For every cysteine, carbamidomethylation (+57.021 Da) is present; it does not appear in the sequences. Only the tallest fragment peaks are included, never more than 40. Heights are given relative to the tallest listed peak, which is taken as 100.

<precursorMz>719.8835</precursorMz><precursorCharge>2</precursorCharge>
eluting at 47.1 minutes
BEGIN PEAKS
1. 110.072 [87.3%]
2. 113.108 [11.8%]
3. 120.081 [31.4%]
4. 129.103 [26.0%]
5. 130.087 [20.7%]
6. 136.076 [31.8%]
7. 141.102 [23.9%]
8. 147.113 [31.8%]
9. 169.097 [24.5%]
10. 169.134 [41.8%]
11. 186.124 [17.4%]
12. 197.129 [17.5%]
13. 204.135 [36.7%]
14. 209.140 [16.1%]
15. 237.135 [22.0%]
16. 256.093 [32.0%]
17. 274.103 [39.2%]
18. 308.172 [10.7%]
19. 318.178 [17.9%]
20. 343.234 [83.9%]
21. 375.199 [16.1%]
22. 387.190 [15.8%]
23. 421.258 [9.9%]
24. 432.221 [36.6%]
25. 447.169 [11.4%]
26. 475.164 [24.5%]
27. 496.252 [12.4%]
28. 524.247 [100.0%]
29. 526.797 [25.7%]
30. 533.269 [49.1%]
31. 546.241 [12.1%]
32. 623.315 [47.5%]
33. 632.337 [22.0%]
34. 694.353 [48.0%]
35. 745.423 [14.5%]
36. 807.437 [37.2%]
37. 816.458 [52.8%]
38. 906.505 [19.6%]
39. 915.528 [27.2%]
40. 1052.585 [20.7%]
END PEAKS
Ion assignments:
204.135 → y2
318.178 → y3
375.199 → y4
432.221 → y5
533.269 → y6
632.337 → y7
745.423 → y8
816.458 → y9
915.528 → y10
1052.585 → y11
526.797 → y11 2+
274.103 → b3
387.190 → b4
524.247 → b5
623.315 → b6
694.353 → b7
807.437 → b8
906.505 → b9
186.124 → y2-H2O
256.093 → b3-H2O
496.252 → a5
209.140 → internal HV-CO
237.135 → internal HV
308.172 → internal GIH
421.258 → internal IHVA
110.072 → imm. H
Ranking:
1. [Acetyl]-SSGIHVALVTGGNKG - 99%
PTMs: acetylation on the N-terminus
Calculated mass: 1437.7576 Da
Intensity explained: 68%
Cleavages seen: 11 of 14
Protein match: Carbonyl reductase [NADPH] 1 (CBR1, P16152)
Measured neutral mass: 1437.752 Da
Residues the ladder does not order: S1-G3, K14-G15

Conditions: This sample is of Homo sapiens origin. Recorded for this sample: material: liver tissue; method: LC-MS/MS, Q Exactive HF. Fragmentation method: HCD.